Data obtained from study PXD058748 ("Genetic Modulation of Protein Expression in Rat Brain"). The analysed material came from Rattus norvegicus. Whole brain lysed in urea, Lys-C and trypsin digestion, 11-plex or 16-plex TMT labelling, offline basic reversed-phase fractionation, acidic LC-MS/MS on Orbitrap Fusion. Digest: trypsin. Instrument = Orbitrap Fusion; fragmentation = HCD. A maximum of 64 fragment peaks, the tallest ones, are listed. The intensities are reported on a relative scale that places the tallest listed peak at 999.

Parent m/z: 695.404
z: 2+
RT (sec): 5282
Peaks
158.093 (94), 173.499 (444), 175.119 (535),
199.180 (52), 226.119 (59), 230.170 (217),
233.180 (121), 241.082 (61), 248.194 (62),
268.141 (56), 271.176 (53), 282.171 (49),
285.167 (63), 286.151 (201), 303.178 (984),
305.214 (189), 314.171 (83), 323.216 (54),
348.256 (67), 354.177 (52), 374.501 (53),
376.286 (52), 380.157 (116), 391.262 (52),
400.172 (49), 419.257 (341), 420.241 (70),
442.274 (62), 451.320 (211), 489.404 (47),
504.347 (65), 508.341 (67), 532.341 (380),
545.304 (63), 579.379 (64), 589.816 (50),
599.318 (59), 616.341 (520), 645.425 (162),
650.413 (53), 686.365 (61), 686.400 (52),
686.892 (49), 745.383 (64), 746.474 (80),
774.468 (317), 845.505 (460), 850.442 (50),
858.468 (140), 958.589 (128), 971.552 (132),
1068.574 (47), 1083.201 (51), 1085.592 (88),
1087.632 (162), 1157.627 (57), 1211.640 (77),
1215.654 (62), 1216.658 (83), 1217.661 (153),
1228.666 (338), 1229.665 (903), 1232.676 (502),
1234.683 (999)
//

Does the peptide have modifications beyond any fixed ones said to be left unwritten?
Yes, the peptide bears a TMTpro tag on the N-terminus.

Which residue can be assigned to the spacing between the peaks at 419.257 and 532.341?
gap=113.084; residue=leucine or isoleucine (L/I); residue mass=113.084

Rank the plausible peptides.
[+304.2071]-NLLEALEQR (confidence 99%)

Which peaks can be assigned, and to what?
- 303.18: y(2)
- 175.12: y(1)
- 616.34: y(5)
- 845.51: b(5)
- 532.34: b(2)
- 419.26: b(1)
- 774.47: b(4)
- 286.15: y(2)-17
- 305.21: intact tag
- 1087.63: b(7)
- 645.43: b(3)
- 858.47: y(7)
- 971.55: y(8)
- 958.59: b(6)
- 158.09: y(1)-17
- 314.17: internal LEA
- 746.47: a(4)
- 504.35: a(2)
- 745.38: y(6)
- 545.30: y(4)
- 285.17: y(2)-18
- 599.32: y(5)-17
- 391.26: a(1)
- 686.40: precursor-18(2+)
- 686.89: precursor-17(2+)

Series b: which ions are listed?
b1, b2, b3, b4, b5, b6 and b7.

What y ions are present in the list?
y1, y2, y4, y5, y6, y7 and y8.

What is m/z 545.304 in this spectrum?
Ion y(4) is the peak at m/z 545.304: the last 4 residues (LEQR), charge 1+.

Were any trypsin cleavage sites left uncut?
No missed cleavages.